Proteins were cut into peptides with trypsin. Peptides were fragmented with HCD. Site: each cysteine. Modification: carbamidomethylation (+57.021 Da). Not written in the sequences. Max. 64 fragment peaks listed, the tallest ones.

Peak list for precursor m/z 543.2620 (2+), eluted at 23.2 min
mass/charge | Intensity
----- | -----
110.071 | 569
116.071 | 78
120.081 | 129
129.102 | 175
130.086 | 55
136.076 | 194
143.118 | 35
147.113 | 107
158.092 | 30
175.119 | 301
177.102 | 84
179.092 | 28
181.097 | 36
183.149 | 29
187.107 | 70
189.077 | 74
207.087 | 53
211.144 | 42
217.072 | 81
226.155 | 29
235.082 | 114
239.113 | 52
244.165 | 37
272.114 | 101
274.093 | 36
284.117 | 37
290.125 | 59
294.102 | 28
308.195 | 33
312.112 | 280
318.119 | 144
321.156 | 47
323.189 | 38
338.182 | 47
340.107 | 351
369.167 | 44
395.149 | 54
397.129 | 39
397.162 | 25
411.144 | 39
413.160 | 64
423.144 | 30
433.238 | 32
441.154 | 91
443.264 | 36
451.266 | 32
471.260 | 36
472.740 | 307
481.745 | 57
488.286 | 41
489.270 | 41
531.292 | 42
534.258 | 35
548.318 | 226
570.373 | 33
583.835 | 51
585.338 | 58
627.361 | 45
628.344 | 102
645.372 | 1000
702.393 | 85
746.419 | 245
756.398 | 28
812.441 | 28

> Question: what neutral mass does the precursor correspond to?
The neutral mass is 1084.509 Da, from (m/z − 1.00728) × 2.

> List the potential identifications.
1. [Acetyl]-CHTPPLYR | very high, 99%

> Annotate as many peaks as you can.
645.37 -> y5, 110.07 -> immonium H, 340.11 -> b2, 175.12 -> y1, 312.11 -> a2, 746.42 -> y6, 548.32 -> y4, 136.08 -> immonium Y, 628.34 -> y5-NH3, 441.15 -> b3, 413.16 -> a3, 239.11 -> int HT, 338.18 -> y2, 321.16 -> y2-NH3, 211.14 -> int PL, 531.29 -> y4-NH3, 323.19 -> y5++, 471.26 -> int PPLY, 534.26 -> precursor-H2O++, 308.20 -> int PPL, 451.27 -> y3, 433.24 -> y7-H2O++, 158.09 -> y1-NH3, 423.14 -> b3-H2O, 183.15 -> int PL-CO

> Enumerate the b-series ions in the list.
b2 and b3.